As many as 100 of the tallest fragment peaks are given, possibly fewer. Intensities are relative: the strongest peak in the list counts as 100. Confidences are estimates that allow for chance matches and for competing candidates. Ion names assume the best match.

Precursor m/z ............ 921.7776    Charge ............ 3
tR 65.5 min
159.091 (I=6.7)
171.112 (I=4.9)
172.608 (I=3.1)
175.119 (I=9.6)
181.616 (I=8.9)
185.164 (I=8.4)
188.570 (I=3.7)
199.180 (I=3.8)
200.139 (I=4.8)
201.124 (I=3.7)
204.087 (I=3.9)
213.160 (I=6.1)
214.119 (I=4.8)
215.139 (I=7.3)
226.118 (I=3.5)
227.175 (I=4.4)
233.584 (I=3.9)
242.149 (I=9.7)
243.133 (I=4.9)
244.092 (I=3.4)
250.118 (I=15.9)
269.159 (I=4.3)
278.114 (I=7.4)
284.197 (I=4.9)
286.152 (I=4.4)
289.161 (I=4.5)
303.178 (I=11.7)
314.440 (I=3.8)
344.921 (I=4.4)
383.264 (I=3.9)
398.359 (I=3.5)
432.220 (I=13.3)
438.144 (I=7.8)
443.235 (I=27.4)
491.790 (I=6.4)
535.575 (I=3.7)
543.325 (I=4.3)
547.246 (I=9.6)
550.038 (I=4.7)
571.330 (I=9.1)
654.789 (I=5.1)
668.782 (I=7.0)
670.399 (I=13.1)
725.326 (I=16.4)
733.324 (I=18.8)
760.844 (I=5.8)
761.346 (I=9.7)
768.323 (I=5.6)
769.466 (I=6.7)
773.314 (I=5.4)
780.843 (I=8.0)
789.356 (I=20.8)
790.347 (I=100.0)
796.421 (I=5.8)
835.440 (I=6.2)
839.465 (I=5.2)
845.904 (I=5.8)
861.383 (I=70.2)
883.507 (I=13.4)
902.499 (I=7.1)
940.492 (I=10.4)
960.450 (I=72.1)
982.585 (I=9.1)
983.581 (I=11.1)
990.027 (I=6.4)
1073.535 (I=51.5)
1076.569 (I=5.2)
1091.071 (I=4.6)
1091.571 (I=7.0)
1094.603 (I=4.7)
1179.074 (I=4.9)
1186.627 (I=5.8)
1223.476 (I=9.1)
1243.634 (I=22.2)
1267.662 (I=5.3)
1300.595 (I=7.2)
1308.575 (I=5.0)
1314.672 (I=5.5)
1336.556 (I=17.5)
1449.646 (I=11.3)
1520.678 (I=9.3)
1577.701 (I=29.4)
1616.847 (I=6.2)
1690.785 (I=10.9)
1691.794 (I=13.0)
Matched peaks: 175.119 y1 +R | 303.178 y2 +Q | 432.220 y3 +E | 547.246 y4 +D | 733.324 y5 +W | 790.347 y6 +G | 861.383 y7 +A | 960.450 y8 +V | 1073.535 y9 +I | 1186.627 y10 +I | 1243.634 y11 +G | 1314.672 y12 +A | 278.114 b2 +NY | 438.144 b3 +C(cam) | 1223.476 b9 | 1336.556 b10 +L | 668.782 b10++ | 1449.646 b11 +L | 725.326 b11++ | 1520.678 b12 +A | 760.844 b12++ | 1577.701 b13 +G | 789.356 b13++ | 1690.785 b14 +I | 845.904 b14++ | 286.152 y2-NH3 | 773.314 y6-NH3 | 780.843 b13-NH3++ | 250.118 a2 | 171.112 internal GI | 185.164 internal IV-CO | 199.180 internal LL-CO | 201.124 internal SL | 213.160 internal IV | 227.175 internal LL | 242.149 internal LAG | 284.197 internal GII | 383.264 internal GIIV | 159.091 W immonium | 761.346 b12++ isotope | 1691.794 b14 isotope
Top hit: NYC(cam)YSYRESLLAGIIVAGWDEQR
Est. probability: 99%
Modified residues: carbamidomethylation on C3; Chemical formula: C123H183N33O38S; Error: -0.5 ppm; Matched intensity: 70%; Cleavages seen: 16 of 22; Protein match: Proteasome subunit beta (Prosbeta1, Q95SA6); Location: 100-122; Taxon: Drosophila melanogaster; Neutral mass: 2762.311 Da
Further peaks fit a co-eluting peptide: LTTNKEFLEKGSLEIVYVDYENIVNVVKPGNR (4+), giving 215.139 b2 | 289.161 y2 | 443.235 y4 | 571.330 y5 | 670.399 y6 | 769.466 y7 | 883.507 y8

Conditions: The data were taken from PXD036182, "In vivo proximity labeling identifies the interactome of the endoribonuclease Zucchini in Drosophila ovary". Species of origin: Drosophila melanogaster. Recorded for this sample: material: ovary; extract: streptavidin-enriched biotinylated peptides. The proteins were cleaved with trypsin. Spectra were recorded on Orbitrap Eclipse using HCD fragmentation.